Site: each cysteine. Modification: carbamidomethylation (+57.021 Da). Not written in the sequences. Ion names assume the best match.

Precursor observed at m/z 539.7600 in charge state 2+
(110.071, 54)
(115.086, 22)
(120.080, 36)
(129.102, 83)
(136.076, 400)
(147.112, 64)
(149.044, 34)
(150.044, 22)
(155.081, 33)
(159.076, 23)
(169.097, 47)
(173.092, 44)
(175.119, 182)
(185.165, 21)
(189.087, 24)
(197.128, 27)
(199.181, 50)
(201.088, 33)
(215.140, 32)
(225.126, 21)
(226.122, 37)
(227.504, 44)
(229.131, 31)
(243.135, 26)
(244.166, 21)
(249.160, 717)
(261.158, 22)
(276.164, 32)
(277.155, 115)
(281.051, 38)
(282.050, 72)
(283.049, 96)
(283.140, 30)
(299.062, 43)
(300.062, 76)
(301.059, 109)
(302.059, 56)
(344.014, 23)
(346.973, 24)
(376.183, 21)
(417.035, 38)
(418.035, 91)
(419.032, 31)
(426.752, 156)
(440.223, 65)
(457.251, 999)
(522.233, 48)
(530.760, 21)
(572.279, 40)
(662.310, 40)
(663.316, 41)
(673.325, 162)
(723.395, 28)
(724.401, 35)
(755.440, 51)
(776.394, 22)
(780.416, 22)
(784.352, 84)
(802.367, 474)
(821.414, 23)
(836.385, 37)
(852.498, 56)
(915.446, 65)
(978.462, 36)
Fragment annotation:
Imm-Y	136.08
int. PA	169.10
y1	175.12
int. IE-CO	215.14
y4++	229.13
int. IE	243.14
a2	249.16
b2	277.16
int. PAN	283.14
y4-NH3	440.22
y4	457.25
precursor-H2O++	530.76
y5	572.28
y6	673.33
y7-H2O	784.35
y7	802.37
y8	915.45
Suggested sequence: YIETDPANR
Match probability: 0.99
Modified residues: none | Chemical formula: C46H71N13O17 | Theoretical neutral mass: 1077.5091 Da | Error: -3.4 ppm | Intensity explained: 63% | Bonds covered: 6 of 8 | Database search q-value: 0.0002 | Protein match: Gelsolin (GSN, Q3SX14) | Position in protein: 679-687 | Organism: Bos taurus

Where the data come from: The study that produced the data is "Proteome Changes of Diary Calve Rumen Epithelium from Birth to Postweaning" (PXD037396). Source organism: Bos taurus. Sample conditions: strain: Holstein; material: rumen epithelium. Cleavage enzyme: trypsin. Run on Q Exactive HF, fragmented with HCD.